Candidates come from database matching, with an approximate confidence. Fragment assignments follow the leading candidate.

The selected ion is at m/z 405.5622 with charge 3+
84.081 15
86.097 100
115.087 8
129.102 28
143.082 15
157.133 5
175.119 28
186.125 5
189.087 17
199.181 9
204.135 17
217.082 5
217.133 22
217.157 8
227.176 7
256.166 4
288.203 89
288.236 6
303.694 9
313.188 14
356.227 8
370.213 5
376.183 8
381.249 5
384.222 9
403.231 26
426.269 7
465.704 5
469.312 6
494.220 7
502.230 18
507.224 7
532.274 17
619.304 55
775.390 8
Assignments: 175.119 y1 +R, 288.203 y2 +I, 403.231 y3 +D, 532.274 y4 +E, 619.304 y5 +S, 775.390 y7 +GV, 227.176 b2 +IL, 199.181 a2, 115.087 int AA-CO, 143.082 int AA, 189.087 int SE-CO, 217.082 int SE, 256.166 int LAA, 86.097 L/I immonium
Ranking:
1) ILAAAGVSEDIR (99%)
Mods: none; Explained intensity: 65%; Bonds covered: 7 of 11; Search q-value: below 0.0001; Order not fixed by the main ion series: G6-V7

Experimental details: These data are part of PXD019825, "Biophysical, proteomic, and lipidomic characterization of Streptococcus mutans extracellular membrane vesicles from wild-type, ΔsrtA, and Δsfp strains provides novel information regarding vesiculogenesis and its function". Sample origin: Streptococcus mutans serotype C. Sample conditions: material: cytoplasmic membrane; medium: Terleckyj defined medium; genotype: srtA deletion. Enzyme: trypsin. For these measurements the instrument was Q Exactive HF.